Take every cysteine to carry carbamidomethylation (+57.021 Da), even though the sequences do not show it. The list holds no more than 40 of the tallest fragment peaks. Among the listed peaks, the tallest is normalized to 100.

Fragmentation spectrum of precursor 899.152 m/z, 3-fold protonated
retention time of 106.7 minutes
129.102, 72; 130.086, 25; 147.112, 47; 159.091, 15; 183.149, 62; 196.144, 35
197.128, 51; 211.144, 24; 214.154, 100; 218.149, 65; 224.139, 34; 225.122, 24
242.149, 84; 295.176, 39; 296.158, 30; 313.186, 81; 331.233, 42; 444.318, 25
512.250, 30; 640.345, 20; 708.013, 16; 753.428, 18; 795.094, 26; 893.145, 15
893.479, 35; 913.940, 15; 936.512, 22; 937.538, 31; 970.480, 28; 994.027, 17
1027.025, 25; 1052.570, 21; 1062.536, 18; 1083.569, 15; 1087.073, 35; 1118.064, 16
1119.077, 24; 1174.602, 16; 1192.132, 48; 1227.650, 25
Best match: QLAPIWDKLGETYKDHENIIIAK, 0.99
Modified residues: none
Chemical formula: C124H195N31O36
Monoisotopic mass: 2694.4381 Da
Share of listed intensity explained: 83%
Bonds covered: 11 of 22
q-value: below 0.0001
Organism: Mus musculus
Annotation: 147.11 y1, 218.15 y2, 331.23 y3, 444.32 y4, 937.54 y8, 1052.57 y9, 936.51 y16 2+, 994.03 y17 2+, 1087.07 y18 2+, 1192.13 y20 2+, 795.09 y20 3+, 1227.65 y21 2+, 242.15 b2, 313.19 b3, 129.10 y1-H2O, 130.09 y1-NH3, 224.14 b2-H2O, 225.12 b2-NH3, 295.18 b3-H2O, 296.16 b3-NH3, 1118.06 b19-NH3 2+, 1174.60 b20-NH3 2+, 214.15 a2, 893.15 precursor-H2O 3+, 893.48 precursor-NH3 3+, 183.15 internal-PI-CO, 211.14 internal-PI, 512.25 internal-PIWD, 640.35 internal-PIWDK, 753.43 internal-PIWDKL, 159.09 Imm-W

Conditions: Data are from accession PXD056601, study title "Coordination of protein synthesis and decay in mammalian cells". In terms of species, the sample is from Mus musculus. The digestion used trypsin. Acquisition: HCD on Orbitrap Exploris 480.